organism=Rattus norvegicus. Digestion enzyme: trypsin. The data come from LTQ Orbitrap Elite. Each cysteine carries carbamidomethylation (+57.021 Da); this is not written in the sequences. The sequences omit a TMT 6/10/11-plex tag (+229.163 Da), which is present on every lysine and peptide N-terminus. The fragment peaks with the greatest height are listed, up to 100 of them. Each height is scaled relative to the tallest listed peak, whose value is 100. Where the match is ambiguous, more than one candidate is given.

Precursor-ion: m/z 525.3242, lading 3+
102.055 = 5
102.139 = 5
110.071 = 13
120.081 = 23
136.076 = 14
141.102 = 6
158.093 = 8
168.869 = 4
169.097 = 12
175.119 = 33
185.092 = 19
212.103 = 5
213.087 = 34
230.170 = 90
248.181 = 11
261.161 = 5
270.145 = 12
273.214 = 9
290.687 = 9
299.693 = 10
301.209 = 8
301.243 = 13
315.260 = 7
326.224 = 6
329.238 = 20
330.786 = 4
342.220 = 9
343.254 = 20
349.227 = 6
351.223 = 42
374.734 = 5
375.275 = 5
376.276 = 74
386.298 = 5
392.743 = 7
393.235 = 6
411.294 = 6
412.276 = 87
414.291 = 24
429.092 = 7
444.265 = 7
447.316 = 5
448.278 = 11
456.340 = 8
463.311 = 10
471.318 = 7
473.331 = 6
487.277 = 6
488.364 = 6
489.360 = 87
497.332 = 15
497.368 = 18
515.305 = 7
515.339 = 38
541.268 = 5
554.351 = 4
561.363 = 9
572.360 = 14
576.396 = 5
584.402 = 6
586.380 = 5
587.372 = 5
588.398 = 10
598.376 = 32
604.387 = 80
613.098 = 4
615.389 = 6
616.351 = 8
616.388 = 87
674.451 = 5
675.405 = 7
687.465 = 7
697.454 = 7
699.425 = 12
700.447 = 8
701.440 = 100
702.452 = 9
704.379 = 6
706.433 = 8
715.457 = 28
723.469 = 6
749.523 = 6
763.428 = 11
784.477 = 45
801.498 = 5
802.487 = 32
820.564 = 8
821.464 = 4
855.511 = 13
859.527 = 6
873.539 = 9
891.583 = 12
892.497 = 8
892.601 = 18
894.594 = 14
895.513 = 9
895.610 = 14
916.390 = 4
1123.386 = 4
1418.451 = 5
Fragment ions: [(376.276, "y1+"), (489.360, "y2+"), (604.387, "y3+"), (701.440, "y4+"), (351.223, "y4++"), (343.254, "b1+"), (414.291, "b2+"), (515.339, "b3+"), (616.388, "b4+"), (715.457, "b5+"), (802.487, "b6+"), (586.380, "y3-H2O+"), (342.220, "y4-H2O++"), (497.332, "b3-H2O+"), (598.376, "b4-H2O+"), (784.477, "b6-H2O+"), (855.511, "b7-H2O+"), (315.260, "a1+"), (386.298, "a2+"), (687.465, "a5+"), (141.102, "internal AP-CO"), (169.097, "internal AP"), (185.092, "internal PD-CO"), (213.087, "internal PD"), (230.170, "whole tag")]
Peptide matches:
- LATTVSAPDLK	confident, 99%
Calculated mass: 1572.9493 Da; Mass error: +1.0 ppm; Bond coverage: 10 of 10; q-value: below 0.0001; Neutral mass: 1572.951 Da